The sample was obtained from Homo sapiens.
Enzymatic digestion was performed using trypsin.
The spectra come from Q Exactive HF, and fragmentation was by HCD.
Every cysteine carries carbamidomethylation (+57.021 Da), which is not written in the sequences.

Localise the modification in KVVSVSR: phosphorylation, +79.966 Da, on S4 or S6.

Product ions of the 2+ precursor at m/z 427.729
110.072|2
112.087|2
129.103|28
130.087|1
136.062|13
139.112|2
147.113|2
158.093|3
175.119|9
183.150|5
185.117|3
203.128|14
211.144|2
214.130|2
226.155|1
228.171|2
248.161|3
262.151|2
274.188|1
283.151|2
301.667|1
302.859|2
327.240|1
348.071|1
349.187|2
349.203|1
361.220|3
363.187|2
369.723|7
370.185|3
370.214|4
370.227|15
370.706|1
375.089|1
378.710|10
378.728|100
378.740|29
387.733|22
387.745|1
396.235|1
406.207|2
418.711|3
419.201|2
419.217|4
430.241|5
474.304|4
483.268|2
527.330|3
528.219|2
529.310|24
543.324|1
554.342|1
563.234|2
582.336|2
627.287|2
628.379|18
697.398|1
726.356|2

The modification is placed on S4, which gives KVVS(+79.97)VSR. The site that agrees with y2 at 262.151 and y3 at 361.220 is S4 and not S6.

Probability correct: 99%
Interpreted peaks: 175.119 y1, 262.151 y2, 361.220 y3, 528.219 y4, 627.287 y5, 726.356 y6, 228.171 b2, 327.240 b3, 158.093 y1-NH3, 430.241 y4-H3PO4, 529.310 y5-H3PO4, 628.379 y6-H3PO4, 211.144 b2-NH3, 378.740 precursor-H3PO4^2, 419.217 precursor-NH3^2, 112.087 imm(R-NH3)